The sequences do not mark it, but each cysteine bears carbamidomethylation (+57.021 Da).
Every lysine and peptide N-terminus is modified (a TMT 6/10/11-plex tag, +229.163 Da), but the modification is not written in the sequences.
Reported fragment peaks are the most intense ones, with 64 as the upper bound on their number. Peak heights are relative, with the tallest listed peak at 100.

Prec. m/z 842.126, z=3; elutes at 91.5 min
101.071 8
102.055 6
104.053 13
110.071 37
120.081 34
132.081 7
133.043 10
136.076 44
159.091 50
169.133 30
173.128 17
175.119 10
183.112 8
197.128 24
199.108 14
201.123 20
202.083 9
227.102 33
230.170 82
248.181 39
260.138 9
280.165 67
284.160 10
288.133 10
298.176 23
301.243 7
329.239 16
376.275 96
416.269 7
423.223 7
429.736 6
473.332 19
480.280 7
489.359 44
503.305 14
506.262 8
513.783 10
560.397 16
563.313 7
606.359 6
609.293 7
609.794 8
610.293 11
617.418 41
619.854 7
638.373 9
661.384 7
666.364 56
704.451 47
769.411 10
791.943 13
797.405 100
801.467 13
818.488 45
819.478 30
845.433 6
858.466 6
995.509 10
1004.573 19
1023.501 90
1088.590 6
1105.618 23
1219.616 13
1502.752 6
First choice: VSSYMPEPVTVTWNSGALK
Confidence: confident, 99%
Mods: only the fixed ones
Formula: C109[13C]8H184N24[15N]2O33S
Calculated mass: 2523.3449 Da
Cleavages seen: 15 of 18
Precursor neutral mass: 2523.356 Da
Specificity: one end was not made by the enzyme
Assignments:
797.41  b5
376.28  y1
1023.50  b7
230.17  tag ion
280.17  internal PVT-H2O
666.36  b4
159.09  Imm-W
704.45  y5
818.49  y6
136.08  Imm-Y
489.36  y2
617.42  y4
227.10  internal PE
169.13  internal PV-CO
197.13  internal PV
298.18  internal PVT
1105.62  y8
201.12  internal VT
1004.57  y7
173.13  internal VT-CO
560.40  y3
329.24  b1
503.31  b3
199.11  internal PE-CO
801.47  y6-NH3
1219.62  b9
104.05  Imm-M
288.13  internal TW
995.51  a7
769.41  a5
638.37  a4
202.08  internal NS
260.14  internal TW-CO
183.11  internal VT-H2O
416.27  b2
423.22  internal PEPV
301.24  a1
102.06  Imm-E
1088.59  y8-NH3

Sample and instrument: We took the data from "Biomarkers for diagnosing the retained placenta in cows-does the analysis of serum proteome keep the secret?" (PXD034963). The sample was taken from Bos taurus. Conditions of this sample: material: serum; time: 12-24 h after calving; mixed groups: retained placenta and physiologic puerperium samples plus pooled internal standard. The protease used was trypsin. Instrument used: Q Exactive.